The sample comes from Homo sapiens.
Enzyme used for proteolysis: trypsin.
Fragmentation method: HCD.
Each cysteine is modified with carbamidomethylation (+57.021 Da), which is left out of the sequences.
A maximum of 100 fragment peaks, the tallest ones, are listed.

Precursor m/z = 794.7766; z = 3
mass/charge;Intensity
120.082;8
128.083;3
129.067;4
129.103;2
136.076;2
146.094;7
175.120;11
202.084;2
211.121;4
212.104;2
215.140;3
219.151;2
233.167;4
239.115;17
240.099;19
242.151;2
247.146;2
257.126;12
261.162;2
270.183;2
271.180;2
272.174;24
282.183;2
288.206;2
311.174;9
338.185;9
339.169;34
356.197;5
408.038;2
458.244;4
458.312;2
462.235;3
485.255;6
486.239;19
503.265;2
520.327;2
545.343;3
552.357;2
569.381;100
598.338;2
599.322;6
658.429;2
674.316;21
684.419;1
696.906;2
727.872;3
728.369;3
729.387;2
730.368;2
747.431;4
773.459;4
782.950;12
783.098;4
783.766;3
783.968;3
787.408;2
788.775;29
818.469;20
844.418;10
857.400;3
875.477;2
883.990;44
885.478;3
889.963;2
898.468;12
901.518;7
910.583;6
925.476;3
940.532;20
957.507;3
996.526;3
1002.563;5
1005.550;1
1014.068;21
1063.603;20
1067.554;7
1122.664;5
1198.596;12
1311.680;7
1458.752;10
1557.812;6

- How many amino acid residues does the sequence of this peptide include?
  Length: 21 residues.

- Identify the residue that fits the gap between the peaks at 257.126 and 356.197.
  A gap of 99.071 fits valine (V), residue mass 99.068.

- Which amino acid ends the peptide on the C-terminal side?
  Arginine (R).

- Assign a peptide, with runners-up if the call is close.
  QQVFIMAATNRPDIIDPAILR
P(correct): 99%

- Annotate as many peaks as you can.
  569.381 -> y5 | 883.990 -> y16²⁺ | 339.169 -> b3-NH3 | 788.775 -> parent-H2O³⁺ | 1014.068 -> y18²⁺ | 940.532 -> y17²⁺ | 1063.603 -> y19²⁺ | 818.469 -> y15²⁺ | 240.099 -> b2-NH3 | 486.239 -> b4-NH3 | 239.115 -> b2-H2O | 782.950 -> y14²⁺ | 257.126 -> b2 | 898.468 -> b16-H2O²⁺ | 175.120 -> y1 | 338.185 -> b3-H2O | 120.082 -> immonium F | 485.255 -> b4-H2O | 910.583 -> y8 | 599.322 -> b5-NH3 | 356.197 -> b3 | 1122.664 -> y10 | 747.431 -> y13²⁺ | 233.167 -> FI-CO internal | 728.369 -> b13-NH3²⁺ | 727.872 -> b13-H2O²⁺ | 261.162 -> FI internal | 730.368 -> b6-NH3 | 696.906 -> y12²⁺ | 552.357 -> y5-NH3 | 288.206 -> y2 | 598.338 -> b5-H2O | 219.151 -> VF-CO internal | 282.183 -> PAI internal | 247.146 -> VF internal | 271.180 -> y2-NH3 | 729.387 -> b6-H2O | 875.477 -> y16-NH3²⁺ | 503.265 -> b4 | 1005.550 -> y18-NH3²⁺